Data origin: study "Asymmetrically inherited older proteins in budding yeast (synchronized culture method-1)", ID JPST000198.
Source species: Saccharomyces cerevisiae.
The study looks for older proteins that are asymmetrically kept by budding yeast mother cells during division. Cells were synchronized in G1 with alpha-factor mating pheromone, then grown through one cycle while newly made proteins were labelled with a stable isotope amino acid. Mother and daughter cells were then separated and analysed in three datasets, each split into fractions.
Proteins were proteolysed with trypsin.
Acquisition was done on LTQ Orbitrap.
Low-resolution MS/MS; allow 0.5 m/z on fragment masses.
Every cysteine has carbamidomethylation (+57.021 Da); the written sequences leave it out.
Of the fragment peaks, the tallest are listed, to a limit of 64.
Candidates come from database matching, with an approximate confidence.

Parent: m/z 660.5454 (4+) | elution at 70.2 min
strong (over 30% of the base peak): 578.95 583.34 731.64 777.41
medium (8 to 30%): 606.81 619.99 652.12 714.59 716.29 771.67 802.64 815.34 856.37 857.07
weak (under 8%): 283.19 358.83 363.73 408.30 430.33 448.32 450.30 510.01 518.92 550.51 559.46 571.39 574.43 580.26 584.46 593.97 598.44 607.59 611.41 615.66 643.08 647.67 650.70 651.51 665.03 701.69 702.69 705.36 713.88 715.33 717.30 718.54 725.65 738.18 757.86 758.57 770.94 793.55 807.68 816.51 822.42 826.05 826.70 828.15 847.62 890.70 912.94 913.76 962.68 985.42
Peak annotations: 450.30 (y3); 578.95 (y4); 716.29 (y5); 815.34 (y6); 606.81 (y10^2); 802.64 (y13^2); 731.64 (y18^3); 777.41 (y19^3); 448.32 (b3); 583.34 (b9^2); 714.59 (b11^2); 856.37 (b14^2); 912.94 (b15^2); 283.19 (a2); 717.30 (y5 isotope); 816.51 (y6 isotope)
ID: YFHSDRDDEYVLNGIVHECDR 99%
Modified residues: only the fixed ones
Error: +0.7 ppm
Bond coverage: 10 of 20
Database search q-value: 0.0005
From protein: Enhancer of translation termination 1 (ETT1, Q08421)
Protein positions: 64-84
Organism: Saccharomyces cerevisiae
Order not shown by the fragments: Y1-F2, S4-D8, Y10-V11, L12-G14, C19-R21